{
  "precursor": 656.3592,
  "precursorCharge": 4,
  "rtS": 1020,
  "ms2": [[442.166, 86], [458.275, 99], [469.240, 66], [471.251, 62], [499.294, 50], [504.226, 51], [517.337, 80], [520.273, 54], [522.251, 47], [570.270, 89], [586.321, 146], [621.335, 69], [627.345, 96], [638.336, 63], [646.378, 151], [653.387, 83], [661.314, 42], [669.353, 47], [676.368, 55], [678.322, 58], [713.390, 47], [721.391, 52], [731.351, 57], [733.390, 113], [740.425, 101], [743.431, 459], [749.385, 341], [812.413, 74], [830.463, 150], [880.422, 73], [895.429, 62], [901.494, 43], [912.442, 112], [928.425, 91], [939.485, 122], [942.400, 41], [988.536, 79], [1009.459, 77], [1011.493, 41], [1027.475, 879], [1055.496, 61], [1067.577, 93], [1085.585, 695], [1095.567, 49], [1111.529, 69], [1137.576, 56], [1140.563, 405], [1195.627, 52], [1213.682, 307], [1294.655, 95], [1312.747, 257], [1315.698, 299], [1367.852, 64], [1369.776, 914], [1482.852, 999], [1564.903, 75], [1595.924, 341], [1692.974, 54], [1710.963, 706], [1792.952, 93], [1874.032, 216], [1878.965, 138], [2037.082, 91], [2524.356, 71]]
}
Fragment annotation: y4 (517.34), y5 +E (646.38), y6 +P (743.43), y7 +S (830.46), y8 +A (901.49), y9 +S (988.54), y10 +P (1085.59), y11 +K (1213.68), y12 +V (1312.75), y13 +G (1369.78), y14 +L (1482.85), y15 +I (1595.92), y16 +D (1710.96), y17 +Y (1874.03), y18 +Y (2037.08), b5 (586.32), b6 +Y (749.39), b7 +Y (912.44), b8 +D (1027.48), b9 +I (1140.56), b16 (1792.95), y10-H2O (1067.58), y16-H2O (1692.97), b7-NH3 (895.43), b8-H2O (1009.46), a6 (721.39)
Best candidate: VKETQYYDILGVKPSASPEEIKK 99%
Mods: none
Monoisotopic mass: 2621.3952 Da
Precursor mass error: +4.7 ppm
Cleavages seen: 15 of 22
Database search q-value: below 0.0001
From protein: DnaJ homolog subfamily A member 4 (Dnaja4, Q9JMC3)
Residues: 2-24
Organism: Mus musculus

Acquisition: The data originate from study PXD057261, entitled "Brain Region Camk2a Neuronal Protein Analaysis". Organism(s): Mus musculus. Experimental condition: extract: BONCAT-labelled protein enrichment (DBCO beads). Proteolysis: trypsin. For these measurements the instrument was timsTOF Pro.